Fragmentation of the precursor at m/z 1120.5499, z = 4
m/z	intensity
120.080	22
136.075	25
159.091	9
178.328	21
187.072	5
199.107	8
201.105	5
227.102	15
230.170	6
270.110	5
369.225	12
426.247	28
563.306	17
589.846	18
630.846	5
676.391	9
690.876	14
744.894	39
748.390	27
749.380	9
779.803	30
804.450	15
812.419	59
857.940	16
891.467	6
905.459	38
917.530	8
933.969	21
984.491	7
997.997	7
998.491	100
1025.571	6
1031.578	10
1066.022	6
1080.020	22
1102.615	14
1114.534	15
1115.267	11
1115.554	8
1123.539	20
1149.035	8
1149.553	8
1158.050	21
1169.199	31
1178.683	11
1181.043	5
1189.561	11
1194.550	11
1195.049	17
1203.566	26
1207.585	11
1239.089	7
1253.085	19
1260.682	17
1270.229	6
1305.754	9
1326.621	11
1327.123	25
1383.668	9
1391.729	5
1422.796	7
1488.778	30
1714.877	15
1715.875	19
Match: (tmt)-TEFK(tmt)VDSDDQWGEYSC(cam)VFLPEPMGTANIQLHGPPR (0.99)
Molecular formula: C194[13C]8H302N48[15N]2O61S2
Cleavages seen: 24 of 34
Residues whose order the peaks leave open: E2-D6, S7-D8, C16-V17, P20-E21, G24-T25, P33-R35
Fragment matches:
b13^2	998.491
b10^2	812.419
y14^2	744.894
b11^2	905.459
y14	1488.778
y4	426.247
b9^2	748.390
immonium Y	136.075
y24-NH3^2	1327.123
immonium F	120.080
b14^2	1080.020
b12^2	933.969
b15^2	1123.539
y16 isotope	1715.875
b17^2	1253.085
b6^2	589.846
y5	563.306
b16-NH3^2	1195.049
y12	1260.682
y16^2	857.940
b15-H2O^2	1114.534
y16	1714.877
internal PE	227.102
y7	804.450
b8^2	690.876
y10	1102.615
y3	369.225
b6	1178.683
b18^2	1326.621
b16-H2O^2	1194.550
y9	1031.578
y6	676.391
immonium W	159.091
y34^3	1383.668
internal PE-CO	199.107
y8	917.530
tag ion	230.170
internal GE	187.072
y13	1391.729
y12^2	630.846

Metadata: Sample origin: Homo sapiens. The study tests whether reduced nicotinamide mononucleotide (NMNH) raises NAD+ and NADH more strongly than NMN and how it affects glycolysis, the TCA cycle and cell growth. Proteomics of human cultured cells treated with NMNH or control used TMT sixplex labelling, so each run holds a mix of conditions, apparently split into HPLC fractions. Recorded for this sample: material: cultured cells. The digest was prepared with trypsin. Instrument: Orbitrap Fusion Lumos; fragmentation: HCD.